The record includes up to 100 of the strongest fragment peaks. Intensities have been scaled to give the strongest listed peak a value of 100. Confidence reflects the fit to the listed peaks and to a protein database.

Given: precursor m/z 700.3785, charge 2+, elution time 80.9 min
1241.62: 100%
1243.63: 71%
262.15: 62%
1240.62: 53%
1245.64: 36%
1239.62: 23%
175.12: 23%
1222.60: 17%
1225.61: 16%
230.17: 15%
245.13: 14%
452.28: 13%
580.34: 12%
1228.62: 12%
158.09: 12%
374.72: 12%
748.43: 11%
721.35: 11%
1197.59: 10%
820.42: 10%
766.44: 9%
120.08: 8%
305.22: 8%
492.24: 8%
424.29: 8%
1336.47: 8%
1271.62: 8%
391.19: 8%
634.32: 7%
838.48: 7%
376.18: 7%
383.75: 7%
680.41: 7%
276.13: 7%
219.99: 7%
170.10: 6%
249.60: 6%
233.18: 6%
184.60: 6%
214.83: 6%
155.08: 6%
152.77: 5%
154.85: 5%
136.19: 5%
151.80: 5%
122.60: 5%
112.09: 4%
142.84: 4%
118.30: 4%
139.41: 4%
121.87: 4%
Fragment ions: 262.15 is y2, 175.12 is y1, 245.13 is y2-NH3, 452.28 is b1, 580.34 is b2, 158.09 is y1-NH3, 748.43 is b4-H2O, 721.35 is y7, 820.42 is y8, 766.44 is b4, 120.08 is immonium F, 305.22 is tag ion, 492.24 is y4, 424.29 is a1, 391.19 is y3, 634.32 is y6, 112.09 is immonium R-NH3
Proposed sequence: [+304.2071]-FQVSAATESR
Est. probability: 99%
Chemical formula: C54[13C]7H99N15[15N]2O20
Monoisotopic mass: 1398.7428 Da
Matched intensity: 31%
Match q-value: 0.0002
Neutral mass: 1398.742 Da
Residues whose order the peaks leave open: none

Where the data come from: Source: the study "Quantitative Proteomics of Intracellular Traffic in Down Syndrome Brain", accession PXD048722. The sample material stems from Mus musculus. The sample: strain: Ts65Dn x B6C3F1 offspring; material: cerebral cortex synaptic fraction; extract: Triton-insoluble synaptic fraction. Protein digestion was performed with trypsin. Spectra from Orbitrap Fusion.